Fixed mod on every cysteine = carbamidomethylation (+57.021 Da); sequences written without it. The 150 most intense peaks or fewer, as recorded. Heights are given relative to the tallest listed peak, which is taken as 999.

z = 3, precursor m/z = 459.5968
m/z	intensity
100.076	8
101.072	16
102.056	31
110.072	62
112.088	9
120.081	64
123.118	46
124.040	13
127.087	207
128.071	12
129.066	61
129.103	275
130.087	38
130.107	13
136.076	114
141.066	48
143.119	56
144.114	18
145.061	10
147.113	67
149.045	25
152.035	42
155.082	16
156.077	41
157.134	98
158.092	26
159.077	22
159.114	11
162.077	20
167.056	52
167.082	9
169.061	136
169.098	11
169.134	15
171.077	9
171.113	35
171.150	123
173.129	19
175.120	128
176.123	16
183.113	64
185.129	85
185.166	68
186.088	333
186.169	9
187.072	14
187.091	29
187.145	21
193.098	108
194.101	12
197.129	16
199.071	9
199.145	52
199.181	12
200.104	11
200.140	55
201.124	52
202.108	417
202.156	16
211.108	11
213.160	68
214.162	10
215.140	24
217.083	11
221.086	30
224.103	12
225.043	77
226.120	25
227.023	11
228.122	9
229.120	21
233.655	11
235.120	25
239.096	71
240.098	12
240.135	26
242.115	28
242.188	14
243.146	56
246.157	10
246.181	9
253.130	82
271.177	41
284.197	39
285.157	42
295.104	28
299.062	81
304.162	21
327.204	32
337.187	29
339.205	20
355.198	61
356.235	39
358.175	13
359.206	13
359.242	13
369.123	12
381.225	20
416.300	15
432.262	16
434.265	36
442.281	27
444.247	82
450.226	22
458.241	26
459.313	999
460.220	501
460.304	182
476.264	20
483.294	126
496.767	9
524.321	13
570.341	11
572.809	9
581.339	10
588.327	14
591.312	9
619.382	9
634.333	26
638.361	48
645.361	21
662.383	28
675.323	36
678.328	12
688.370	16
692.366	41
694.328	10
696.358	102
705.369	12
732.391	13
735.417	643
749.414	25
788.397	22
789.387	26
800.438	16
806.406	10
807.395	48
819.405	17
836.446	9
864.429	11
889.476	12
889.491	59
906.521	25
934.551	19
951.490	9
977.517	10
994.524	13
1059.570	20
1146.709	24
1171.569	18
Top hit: VVALTGSSGK(carb)TSVK (40%)
Observed mass: 1375.769 Da
Assignments:
147.113 y1 +K
246.181 y2 +V
434.265 y4 +TS
662.383 y6 +GK(carb)
749.414 y7 +S
836.446 y8 +S
994.524 y10 +TG
199.145 b2 +VV
129.103 y1-18
130.087 y1-17
588.327 y5-17
645.361 y6-17
732.391 y7-17
819.405 y8-17
171.150 a2
242.188 a3
130.107 y1-18 isotope

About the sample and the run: The material is from Enterobacter cloacae. Conditions of this sample: strain: ATCC 23355; material: cell lysate; extract: streptavidin enrichment of click-labelled proteins. The proteins underwent trypsin digestion. Instrument for these spectra: Q Exactive Plus. Where isotope peaks gave a fragment's charge, it was converted to its singly charged m/z.